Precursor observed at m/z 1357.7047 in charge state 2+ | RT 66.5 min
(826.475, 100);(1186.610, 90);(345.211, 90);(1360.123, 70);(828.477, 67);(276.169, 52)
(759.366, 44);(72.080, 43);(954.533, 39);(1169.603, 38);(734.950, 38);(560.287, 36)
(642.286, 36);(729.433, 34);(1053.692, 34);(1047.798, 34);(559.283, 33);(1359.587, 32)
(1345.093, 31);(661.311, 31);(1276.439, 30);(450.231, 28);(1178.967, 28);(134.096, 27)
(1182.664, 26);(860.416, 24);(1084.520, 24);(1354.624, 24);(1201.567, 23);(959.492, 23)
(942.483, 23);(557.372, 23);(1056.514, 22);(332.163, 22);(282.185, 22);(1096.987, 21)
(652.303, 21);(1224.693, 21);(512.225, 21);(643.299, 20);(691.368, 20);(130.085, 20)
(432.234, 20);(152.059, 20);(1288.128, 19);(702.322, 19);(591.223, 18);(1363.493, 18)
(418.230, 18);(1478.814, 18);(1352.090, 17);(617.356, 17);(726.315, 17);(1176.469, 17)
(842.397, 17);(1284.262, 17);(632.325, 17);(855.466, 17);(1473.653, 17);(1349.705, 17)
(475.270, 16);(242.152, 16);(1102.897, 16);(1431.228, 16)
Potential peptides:
- SIMVNDSLVNIPSYQVQPGDVIGIR, fairly confident, 90%
Theoretical neutral mass: 2713.4109 Da
Precursor mass error: -5.9 ppm
Bonds covered: 7 of 24
Order not fixed by the main ion series: S1-M3, V4-L8, N10-I11, P12-V16, P18-D20, V21-R25
Labelled peaks: Imm-V (72.08), b3 (332.16), y5 (557.37), b6-H2O (642.29), y8 (826.48), b8-H2O (842.40), b8 (860.42), y9 (954.53), b9 (959.49), b11 (1186.61)

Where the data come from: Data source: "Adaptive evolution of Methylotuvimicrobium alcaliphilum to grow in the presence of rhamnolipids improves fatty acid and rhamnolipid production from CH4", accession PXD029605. The specimen is from Methylotuvimicrobium alcaliphilum 20Z. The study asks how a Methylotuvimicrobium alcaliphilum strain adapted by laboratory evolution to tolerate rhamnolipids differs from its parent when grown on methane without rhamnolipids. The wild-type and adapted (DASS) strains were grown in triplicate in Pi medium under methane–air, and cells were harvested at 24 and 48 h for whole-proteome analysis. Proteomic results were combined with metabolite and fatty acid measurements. Sample conditions: material: cells; medium: Pi medium with methane. enzyme=trypsin. The mass spectrometer used for acquisition was 6550 iFunnel Q-TOF LC/MS.